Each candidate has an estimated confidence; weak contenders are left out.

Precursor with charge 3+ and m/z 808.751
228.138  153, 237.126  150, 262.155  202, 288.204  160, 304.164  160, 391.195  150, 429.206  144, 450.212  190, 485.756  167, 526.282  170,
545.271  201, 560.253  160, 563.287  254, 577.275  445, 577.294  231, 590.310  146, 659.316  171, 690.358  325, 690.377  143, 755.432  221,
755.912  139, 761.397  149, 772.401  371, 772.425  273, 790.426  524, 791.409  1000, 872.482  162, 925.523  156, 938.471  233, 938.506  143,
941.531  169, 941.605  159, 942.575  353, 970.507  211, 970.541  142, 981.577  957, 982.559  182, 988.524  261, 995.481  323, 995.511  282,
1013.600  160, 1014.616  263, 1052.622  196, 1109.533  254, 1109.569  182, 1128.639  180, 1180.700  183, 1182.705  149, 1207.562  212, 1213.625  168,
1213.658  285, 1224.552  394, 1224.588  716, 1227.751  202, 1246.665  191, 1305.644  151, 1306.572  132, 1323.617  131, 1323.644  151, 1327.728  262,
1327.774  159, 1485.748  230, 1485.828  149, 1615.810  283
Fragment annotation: 228.138 -> b2 | 262.155 -> y2 | 391.195 -> y3 | 450.212 -> PQHS internal | 485.756 -> b9-H2O^2 | 560.253 -> y4-NH3 | 577.275 -> y4 | 590.310 -> b5 | 659.316 -> b6-H2O | 690.358 -> y5 | 772.401 -> b7-H2O | 790.426 -> b7 | 791.409 -> y6 | 938.471 -> y7 | 970.507 -> b9-H2O | 988.524 -> b9 | 995.481 -> y8 | 1109.533 -> y9 | 1224.552 -> y10 | 1305.644 -> y11-H2O | 1323.644 -> y11 | 1615.810 -> b15-H2O
Candidate: INPQHSIPTLVDNGFTIWESR 99%
PTMs: none
Monoisotopic mass: 2423.2234 Da
Matched intensity: 40%
Bonds covered: 14 of 20
From protein: Inactive glutathione S-transferase D3 (GstD3, Q9VG97)
Protein's organism: Drosophila melanogaster
Observed mass: 2423.231 Da
Stretches of unproven order: I1-N2, P3-H5, S6-I7, P8-T9, S20-R21

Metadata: Protein digestion was performed with trypsin. Spectrometer: Q Exactive HF.